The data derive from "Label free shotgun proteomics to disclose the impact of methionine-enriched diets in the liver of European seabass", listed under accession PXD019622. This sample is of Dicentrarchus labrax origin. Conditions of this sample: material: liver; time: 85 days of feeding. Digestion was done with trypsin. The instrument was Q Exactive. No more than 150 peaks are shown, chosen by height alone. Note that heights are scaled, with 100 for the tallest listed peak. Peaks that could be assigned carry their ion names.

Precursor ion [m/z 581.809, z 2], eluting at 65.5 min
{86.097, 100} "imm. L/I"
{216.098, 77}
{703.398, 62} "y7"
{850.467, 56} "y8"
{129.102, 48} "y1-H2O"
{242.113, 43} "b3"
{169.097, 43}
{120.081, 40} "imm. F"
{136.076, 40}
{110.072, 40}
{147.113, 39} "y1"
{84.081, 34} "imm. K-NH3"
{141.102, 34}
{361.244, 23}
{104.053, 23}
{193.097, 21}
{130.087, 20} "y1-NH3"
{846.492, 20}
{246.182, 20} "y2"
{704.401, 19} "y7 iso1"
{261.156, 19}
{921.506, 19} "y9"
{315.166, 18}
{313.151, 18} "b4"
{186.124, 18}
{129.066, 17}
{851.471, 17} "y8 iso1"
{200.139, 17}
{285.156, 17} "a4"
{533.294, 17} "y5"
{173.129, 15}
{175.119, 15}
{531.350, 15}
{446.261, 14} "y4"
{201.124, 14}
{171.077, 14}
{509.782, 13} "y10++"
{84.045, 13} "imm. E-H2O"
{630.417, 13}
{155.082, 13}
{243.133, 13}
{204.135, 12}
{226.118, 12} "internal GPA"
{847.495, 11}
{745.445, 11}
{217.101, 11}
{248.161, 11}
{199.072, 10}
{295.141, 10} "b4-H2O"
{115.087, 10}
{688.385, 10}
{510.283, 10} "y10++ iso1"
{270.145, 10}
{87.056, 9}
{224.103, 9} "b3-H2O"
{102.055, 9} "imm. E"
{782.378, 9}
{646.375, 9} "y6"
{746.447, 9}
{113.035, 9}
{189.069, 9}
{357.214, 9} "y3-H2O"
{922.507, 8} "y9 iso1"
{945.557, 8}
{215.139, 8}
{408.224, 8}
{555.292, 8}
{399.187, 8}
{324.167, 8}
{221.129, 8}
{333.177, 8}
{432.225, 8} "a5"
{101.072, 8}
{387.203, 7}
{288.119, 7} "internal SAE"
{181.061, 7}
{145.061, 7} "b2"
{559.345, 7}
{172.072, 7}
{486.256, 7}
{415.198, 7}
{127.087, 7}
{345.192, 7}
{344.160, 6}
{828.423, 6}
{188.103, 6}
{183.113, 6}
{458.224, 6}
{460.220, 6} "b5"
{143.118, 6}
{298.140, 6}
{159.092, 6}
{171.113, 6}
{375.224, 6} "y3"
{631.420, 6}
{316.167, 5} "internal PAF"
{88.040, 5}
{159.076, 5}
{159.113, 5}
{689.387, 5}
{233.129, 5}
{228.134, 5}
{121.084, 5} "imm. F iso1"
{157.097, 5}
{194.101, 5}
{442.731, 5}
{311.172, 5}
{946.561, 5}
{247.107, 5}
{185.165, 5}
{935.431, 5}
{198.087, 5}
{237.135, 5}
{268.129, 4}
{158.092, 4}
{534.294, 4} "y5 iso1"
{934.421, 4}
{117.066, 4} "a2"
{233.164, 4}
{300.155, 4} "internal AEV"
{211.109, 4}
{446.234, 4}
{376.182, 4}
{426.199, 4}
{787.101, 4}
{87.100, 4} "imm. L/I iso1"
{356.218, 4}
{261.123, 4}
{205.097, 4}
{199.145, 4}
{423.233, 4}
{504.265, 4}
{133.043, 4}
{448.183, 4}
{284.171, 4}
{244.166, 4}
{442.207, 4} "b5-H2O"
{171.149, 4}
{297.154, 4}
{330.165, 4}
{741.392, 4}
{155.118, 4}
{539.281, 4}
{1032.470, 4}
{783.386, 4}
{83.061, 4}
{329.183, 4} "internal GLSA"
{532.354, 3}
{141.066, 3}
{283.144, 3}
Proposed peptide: SGPAFGLSAEVK
Confidence: 0.99
Monoisotopic mass: 1161.6030 Da
Matched intensity: 42%
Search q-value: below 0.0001
Source protein: Calponin (cnn1b, A0A8C4ELC0)
Species: Dicentrarchus labrax
Precursor neutral mass: 1161.603 Da
Order not fixed by the main ion series: S1-G2
Probable co-eluting peptide: TNVTDVGILTK (2+), giving 216.10 [b2]; 248.16 [y2]; 315.17 [b3]; 361.24 [y3]; 531.35 [y5]; 630.42 [y6]; 745.45 [y7]; 846.49 [y8]; 945.56 [y9]